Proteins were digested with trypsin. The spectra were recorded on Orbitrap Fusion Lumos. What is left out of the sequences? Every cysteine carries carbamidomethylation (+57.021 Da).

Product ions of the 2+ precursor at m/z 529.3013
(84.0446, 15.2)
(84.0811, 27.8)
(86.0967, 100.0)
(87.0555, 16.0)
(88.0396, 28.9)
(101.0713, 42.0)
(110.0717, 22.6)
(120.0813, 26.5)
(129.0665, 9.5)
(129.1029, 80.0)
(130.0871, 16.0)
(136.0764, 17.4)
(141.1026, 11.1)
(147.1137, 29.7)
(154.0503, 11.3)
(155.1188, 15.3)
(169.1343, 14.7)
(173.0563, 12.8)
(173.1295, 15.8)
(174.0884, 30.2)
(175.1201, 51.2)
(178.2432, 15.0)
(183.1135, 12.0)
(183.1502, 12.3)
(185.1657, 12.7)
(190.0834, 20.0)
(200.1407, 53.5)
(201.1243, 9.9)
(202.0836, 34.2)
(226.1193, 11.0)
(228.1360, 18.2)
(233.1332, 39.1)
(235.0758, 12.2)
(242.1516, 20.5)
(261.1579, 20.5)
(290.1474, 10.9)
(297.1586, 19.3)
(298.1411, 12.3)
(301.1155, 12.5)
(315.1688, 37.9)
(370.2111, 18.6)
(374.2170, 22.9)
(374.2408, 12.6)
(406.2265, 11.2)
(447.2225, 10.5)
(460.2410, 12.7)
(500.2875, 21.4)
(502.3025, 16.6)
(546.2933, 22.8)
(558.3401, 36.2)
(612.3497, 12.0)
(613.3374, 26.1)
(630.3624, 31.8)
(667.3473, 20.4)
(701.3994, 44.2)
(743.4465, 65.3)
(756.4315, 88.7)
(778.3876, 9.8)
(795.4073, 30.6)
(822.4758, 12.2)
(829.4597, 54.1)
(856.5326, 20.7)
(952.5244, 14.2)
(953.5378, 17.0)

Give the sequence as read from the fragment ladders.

Precursor at m/z 529.3013 and 2+, hence neutral mass 1056.588 Da.

y series read C-terminus first; origin at water plus a proton (19.018):
y1 147.1137: +128.0959 = K
y2 261.1579: +114.0442 = N
y3 374.2408: +113.0829 = L/I
y4 502.3025: +128.0617 = Q
y5 630.3624: +128.0599 = Q
y6 743.4465: +113.0841 = L/I
y7 856.5326: +113.0861 = L/I
Between the last y ion and the whole peptide (MH+): 201.06 = a mass that would fit N + S

Take a proton (1.007) as the start and read the b series from the N-terminus:
b2 202.0836: +201.0763 = a mass that would fit N + S
b3 315.1688: +113.0852 = L/I

Sequence with mass gaps: (201.0763 Da)LLQQLNK. Leu and Ile weigh the same, so both are written L.

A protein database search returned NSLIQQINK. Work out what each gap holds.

NS accounts for the 201.0763 gap (calc. 201.075).
The whole peptide comes to 1056.593 Da, against 1056.588 measured.

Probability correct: 99%
What each peak is: 147.1137: y1+; 261.1579: y2+; 374.2408: y3+; 502.3025: y4+; 630.3624: y5+; 743.4465: y6+; 856.5326: y7+; 202.0836: b2+; 315.1688: b3+; 129.1029: y1-H2O+; 130.0871: y1-NH3+; 613.3374: y5-NH3+; 297.1586: b3-H2O+; 298.1411: b3-NH3+; 667.3473: b6-NH3+; 87.0555: a1+; 174.0884: a2+; 370.2111: int(IQQ); 84.0446: imm(Q-NH3); 84.0811: imm(K-NH3); 86.0967: imm(L/I); 101.0713: imm(Q)